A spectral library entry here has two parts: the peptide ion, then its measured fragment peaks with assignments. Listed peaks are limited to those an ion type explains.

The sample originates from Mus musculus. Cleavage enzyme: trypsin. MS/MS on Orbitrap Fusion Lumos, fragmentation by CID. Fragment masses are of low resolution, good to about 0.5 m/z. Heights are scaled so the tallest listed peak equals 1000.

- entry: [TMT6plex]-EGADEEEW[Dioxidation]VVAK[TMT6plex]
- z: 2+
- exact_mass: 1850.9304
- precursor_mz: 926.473
# m/z	Abund	Annotation
359.20	160	b1
376.27	331	y1
447.30	400	y2
487.29	142	b3
546.37	351	y3
602.28	1000	b4
603.30	121	b4 13C
645.46	161	y4
674.37	194	y9-H2O²⁺
731.34	318	b5
860.39	351	b6
863.51	239	y5
864.56	140	y5 13C
917.55	312	precursor-H2O²⁺
989.35	304	b7
992.54	281	y6
1103.49	167	y7-H2O
1121.57	321	y7
1207.46	422	b8
1232.52	190	y8-H2O
1250.62	952	y8
1251.65	297	y8 13C
1306.50	479	b9
1307.51	138	b9 13C
1365.60	169	y9
1405.58	571	b10
1406.62	161	b10 13C
1476.61	373	b11
1477.58	146	b11 13C
1493.67	400	y11
1494.64	204	y11 13C
Confidence in the match: fairly high